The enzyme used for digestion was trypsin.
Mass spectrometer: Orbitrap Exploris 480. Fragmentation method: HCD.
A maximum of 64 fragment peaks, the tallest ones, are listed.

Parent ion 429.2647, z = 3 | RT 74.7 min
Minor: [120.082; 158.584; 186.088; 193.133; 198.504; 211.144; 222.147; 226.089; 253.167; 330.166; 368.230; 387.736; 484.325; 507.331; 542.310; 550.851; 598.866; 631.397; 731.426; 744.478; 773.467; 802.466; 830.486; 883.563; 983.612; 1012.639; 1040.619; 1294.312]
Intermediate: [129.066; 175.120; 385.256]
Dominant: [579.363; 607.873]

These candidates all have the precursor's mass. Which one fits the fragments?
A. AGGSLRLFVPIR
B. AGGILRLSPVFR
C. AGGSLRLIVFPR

Selected: A, AGGSLRLFVPIR. b and y ion matches: 14 for A, 6 for B and 10 for C.

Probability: 99%
Fragment assignments:
* 175.120 = y(1)
* 385.256 = y(3)
* 193.133 = y(3)++
* 484.325 = y(4)
* 631.397 = y(5)
* 744.478 = y(6)
* 507.331 = y(8)++
* 550.851 = y(9)++
* 579.363 = y(10)++
* 607.873 = y(11)++
* 129.066 = b(2)
* 186.088 = b(3)
* 542.310 = b(6)
* 802.466 = b(8)
* 368.230 = y(3)-NH3
* 883.563 = y(7)-NH3
* 598.866 = y(11)-H2O++
* 211.144 = int. PI
* 120.082 = imm. F